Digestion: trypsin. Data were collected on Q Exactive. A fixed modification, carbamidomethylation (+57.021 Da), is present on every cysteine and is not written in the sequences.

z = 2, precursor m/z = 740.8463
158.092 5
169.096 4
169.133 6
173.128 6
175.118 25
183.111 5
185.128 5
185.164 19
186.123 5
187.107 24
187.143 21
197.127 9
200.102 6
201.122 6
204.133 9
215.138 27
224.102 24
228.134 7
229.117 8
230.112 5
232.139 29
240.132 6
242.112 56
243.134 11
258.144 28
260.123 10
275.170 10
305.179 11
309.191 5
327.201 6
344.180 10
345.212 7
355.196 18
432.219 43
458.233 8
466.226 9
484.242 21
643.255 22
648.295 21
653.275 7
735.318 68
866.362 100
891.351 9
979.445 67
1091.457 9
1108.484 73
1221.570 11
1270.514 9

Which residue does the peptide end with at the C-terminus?
R (arginine).

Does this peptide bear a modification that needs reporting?
No reportable modification.

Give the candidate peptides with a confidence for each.
GTTIEIMSTDAEGR 90%

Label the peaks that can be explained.
y1 175.118 | y2 232.139 | y4 432.219 | y6 648.295 | y7 735.318 | y8 866.362 | y9 979.445 | y10 1108.484 | y11 1221.570 | b3 260.123 | y1-NH3 158.092 | y10-NH3 1091.457 | b3-H2O 242.112 | b4-H2O 355.196 | b5-H2O 484.242 | internal TI-CO 187.143 | internal TI-H2O 197.127 | internal TI 215.138 | internal IE 243.134 | internal TIE 344.180

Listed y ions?
y1, y2, y4, y6, y7, y8, y9, y10 and y11.